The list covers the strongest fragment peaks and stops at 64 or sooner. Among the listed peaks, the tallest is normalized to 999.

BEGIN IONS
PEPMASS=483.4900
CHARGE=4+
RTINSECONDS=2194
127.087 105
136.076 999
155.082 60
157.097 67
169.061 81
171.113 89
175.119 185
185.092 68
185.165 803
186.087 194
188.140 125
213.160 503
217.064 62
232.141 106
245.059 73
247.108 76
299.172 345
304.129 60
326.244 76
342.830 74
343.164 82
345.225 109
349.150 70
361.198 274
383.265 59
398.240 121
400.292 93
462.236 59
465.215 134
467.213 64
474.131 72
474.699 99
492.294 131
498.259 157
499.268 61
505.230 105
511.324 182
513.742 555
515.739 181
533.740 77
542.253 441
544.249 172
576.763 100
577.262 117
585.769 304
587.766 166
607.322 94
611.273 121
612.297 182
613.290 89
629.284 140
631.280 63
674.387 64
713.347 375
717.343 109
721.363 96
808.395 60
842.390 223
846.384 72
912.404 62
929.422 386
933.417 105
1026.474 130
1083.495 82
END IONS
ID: IVIGQYSSGPSETNHWR, secure
PTMs: none
Elemental formula: C85H127N25O27
Theoretical neutral mass: 1929.9333 Da
Precursor error: -1.3 ppm
From protein: Synaptotagmin-17 (SYT17, Q9BSW7)
Residues: 425-441
Organism: Homo sapiens
Order not fixed by the main ion series: I1-V2
Annotation: 175.12 (y1), 361.20 (y2), 498.26 (y3), 612.30 (y4), 713.35 (y5), 842.39 (y6), 929.42 (y7), 465.22 (y7 2+), 1026.47 (y8), 513.74 (y8 2+), 342.83 (y8 3+), 1083.50 (y9), 542.25 (y9 2+), 585.77 (y10 2+), 629.28 (y11 2+), 213.16 (b2), 326.24 (b3), 383.27 (b4), 511.32 (b5), 674.39 (b6), 912.40 (y7-NH3), 505.23 (y8-NH3 2+), 533.74 (y9-NH3 2+), 576.76 (y10-H2O 2+), 185.17 (a2), 127.09 (internal-GP-CO), 155.08 (internal-GP), 157.10 (internal-PS-CO), 171.11 (internal-IG), 185.09 (internal-PS), 186.09 (internal-GQ), 299.17 (internal-IGQ), 349.15 (internal-GQY), 398.24 (internal-VIGQ), 462.24 (internal-IGQY), 136.08 (Y immonium), 343.16 (y8 3+ M+1), 577.26 (y10-H2O 2+ M+1)

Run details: The sample was taken from Homo sapiens. The protease here was trypsin. Fragmentation type: HCD.